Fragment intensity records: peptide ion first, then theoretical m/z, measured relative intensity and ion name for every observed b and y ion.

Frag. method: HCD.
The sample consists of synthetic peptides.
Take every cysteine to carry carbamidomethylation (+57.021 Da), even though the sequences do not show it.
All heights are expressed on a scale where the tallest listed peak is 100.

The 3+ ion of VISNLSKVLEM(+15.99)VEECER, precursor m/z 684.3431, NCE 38
175.1190 54.39 = y1; 213.1598 94.73 = b2; 300.1918 3.51 = b3
304.1616 12.28 = y2; 414.2347 3.51 = b4; 464.1922 43.85 = y3
527.3188 3.51 = b5; 593.2348 78.96 = y4; 719.3392 14.04 = y11²⁺
722.2774 100.00 = y5; 742.4457 17.54 = b7; 762.8553 5.26 = y12²⁺
821.3458 71.92 = y6; 841.5142 5.26 = b8; 919.9348 5.26 = y15²⁺
968.3812 31.57 = y7; 1097.4238 29.83 = y8; 1210.5078 54.39 = y9
1309.5763 26.32 = y10

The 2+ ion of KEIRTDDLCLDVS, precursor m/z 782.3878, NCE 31
205.1183 6.00 = y2; 429.7194 3.00 = b7²⁺; 486.2614 4.00 = b8²⁺
527.3300 2.00 = b4; 566.2768 26.00 = b9²⁺; 622.8188 12.00 = b10²⁺
680.3323 100.00 = b11²⁺; 729.8665 14.00 = b12²⁺; 743.4046 4.00 = b6
858.4316 12.00 = b7; 971.5156 9.00 = b8; 1131.5463 5.00 = b9
1244.6304 4.00 = b10; 1306.6307 1.00 = y11; 1359.6573 12.00 = b11

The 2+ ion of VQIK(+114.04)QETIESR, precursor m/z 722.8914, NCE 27
175.1190 6.00 = y1; 228.1343 100.00 = b2; 262.1510 27.00 = y2
341.2183 18.01 = b3; 391.1936 24.00 = y3; 504.2776 12.00 = y4
552.7858 25.00 = y8²⁺; 583.3562 17.00 = b4; 605.3253 27.00 = y5
609.3279 89.99 = y9²⁺; 673.3572 11.00 = y10²⁺; 711.4148 6.00 = b5
734.3679 38.99 = y6; 840.4574 4.00 = b6; 862.4265 91.99 = y7
941.5051 3.00 = b7; 1054.5891 8.00 = b8; 1104.5643 83.01 = y8
1183.6317 7.00 = b9; 1217.6484 81.01 = y9

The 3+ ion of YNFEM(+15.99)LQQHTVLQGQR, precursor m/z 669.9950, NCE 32
175.1190 15.00 = y1; 278.1135 100.00 = b2; 301.1745 1.00 = y5²⁺
303.1775 4.00 = y2; 360.1990 31.01 = y3; 425.1819 10.00 = b3
469.7620 12.00 = y8²⁺; 488.2576 33.01 = y4; 533.7913 3.00 = y9²⁺
597.8206 10.00 = y10²⁺; 601.3416 50.98 = y5; 654.3625 32.01 = y11²⁺
700.4100 34.01 = y6; 701.2599 2.00 = b5; 727.8802 43.99 = y12²⁺
792.4016 34.01 = y13²⁺; 801.4577 52.00 = y7; 865.9358 50.00 = y14²⁺
922.9572 16.00 = y15²⁺; 938.5167 45.00 = y8; 1066.5752 30.00 = y9
1194.6338 14.00 = y10; 1307.7179 7.00 = y11

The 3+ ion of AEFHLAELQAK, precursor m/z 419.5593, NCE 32
147.1128 27.08 = y1; 201.0870 34.38 = b2; 218.1499 41.67 = y2
243.1108 2.08 = b4²⁺; 330.1898 3.12 = y6²⁺; 346.2085 21.88 = y3
455.2613 85.40 = y8²⁺; 459.2926 35.42 = y4; 485.2143 11.46 = b4
528.7955 17.71 = y9²⁺; 588.3351 29.17 = y5; 593.3168 7.29 = y10²⁺
598.2984 25.00 = b5; 659.3723 91.65 = y6; 669.3355 7.29 = b6
772.4564 100.00 = y7; 798.3781 6.25 = b7; 909.5153 10.42 = y8

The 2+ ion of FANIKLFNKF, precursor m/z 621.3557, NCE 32
166.0863 100.00 = y1; 219.1128 71.00 = b2; 294.1812 49.00 = y2
333.1557 100.00 = b3; 398.7394 7.00 = y6²⁺; 408.2242 18.99 = y3
446.2398 23.00 = b4; 512.3029 24.00 = y8²⁺; 538.8162 9.00 = b9²⁺
547.8215 58.98 = y9²⁺; 555.2925 21.00 = y4; 574.3348 6.00 = b5
668.3766 30.00 = y5; 687.4188 35.01 = b6; 796.4716 66.99 = y6
834.4872 18.01 = b7; 909.5557 22.00 = y7; 948.5302 34.01 = b8
1023.5986 38.99 = y8; 1094.6357 11.00 = y9

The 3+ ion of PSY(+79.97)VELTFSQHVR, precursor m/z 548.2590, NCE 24
175.1190 16.00 = y1; 313.6721 18.99 = y5²⁺; 387.2063 45.00 = y6²⁺
411.2463 37.01 = y3; 539.3049 13.00 = y4; 626.3369 100.00 = y5
656.2327 41.99 = b5; 685.2949 17.00 = b11²⁺; 729.8425 13.00 = y11²⁺
734.8290 12.00 = b12²⁺; 769.3168 38.99 = b6; 773.4053 70.02 = y6
870.3645 15.00 = b7; 874.4530 16.00 = y7

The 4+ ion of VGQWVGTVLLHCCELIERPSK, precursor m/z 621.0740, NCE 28
147.1128 5.10 = y1; 157.0972 14.28 = b2; 285.1557 32.64 = b3
331.1976 1.02 = y3; 365.2163 2.04 = y6²⁺; 471.2350 16.32 = b4
476.8956 3.06 = y11³⁺; 487.2987 3.06 = y4; 514.5903 2.04 = y12³⁺
552.2850 4.08 = y13³⁺; 570.3035 8.16 = b5; 585.3078 7.14 = y14³⁺
616.3413 15.31 = y5; 618.9904 11.22 = y15³⁺; 637.9975 75.49 = y16³⁺
646.3103 5.10 = y10²⁺; 671.0203 39.79 = y17³⁺; 714.8398 19.38 = y11²⁺
728.3726 3.06 = b7; 729.4254 16.32 = y6; 733.0468 21.42 = y18³⁺
771.3818 19.38 = y12²⁺; 794.7401 9.19 = y20³⁺; 820.3896 2.04 = b14²⁺
827.9238 29.59 = y13²⁺; 842.5094 2.04 = y7; 877.4580 16.32 = y14²⁺
927.9819 10.21 = y15²⁺; 956.4926 100.00 = y16²⁺; 1006.0268 23.47 = y17²⁺
1099.0664 10.21 = y18²⁺

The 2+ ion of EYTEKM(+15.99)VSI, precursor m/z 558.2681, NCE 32
132.1019 70.02 = y1; 219.1339 100.00 = y2; 293.1132 20.00 = b2
465.2378 5.00 = y4; 593.3327 20.00 = y5; 651.2985 10.00 = b5
722.3753 12.00 = y6; 798.3339 16.00 = b6; 823.4230 29.00 = y7
897.4022 12.00 = b7; 986.4863 7.00 = y8

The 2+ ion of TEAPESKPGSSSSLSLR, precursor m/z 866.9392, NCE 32
175.1190 3.00 = y1; 231.0975 12.00 = b2; 302.1347 7.00 = b3
375.2350 1.00 = y3; 399.1874 1.00 = b4; 495.7644 4.00 = y10²⁺
528.2300 2.00 = b5; 559.8118 3.00 = y11²⁺; 603.3279 4.00 = y12²⁺
615.2620 2.00 = b6; 662.3832 1.00 = y6; 716.3755 32.01 = y14²⁺
743.3570 3.00 = b7; 749.4152 2.00 = y7; 751.8941 17.00 = y15²⁺
816.4154 1.00 = y16²⁺; 836.4472 2.00 = y8; 893.4687 4.00 = y9
990.5214 100.00 = y10; 1118.6165 7.00 = y11; 1205.6484 8.00 = y12
1334.6910 3.00 = y13; 1431.7438 7.00 = y14; 1502.7809 1.00 = y15

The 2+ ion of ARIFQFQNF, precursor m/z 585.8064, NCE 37
166.0863 24.00 = y1; 228.1455 14.00 = b2; 280.1292 12.00 = y2
308.6819 8.00 = b5²⁺; 341.2296 8.00 = b3; 382.2161 2.00 = b6²⁺
488.2980 35.01 = b4; 503.2669 1.00 = b8²⁺; 616.3566 100.00 = b5
763.4250 37.01 = b6; 891.4835 35.01 = b7; 1005.5265 11.00 = b8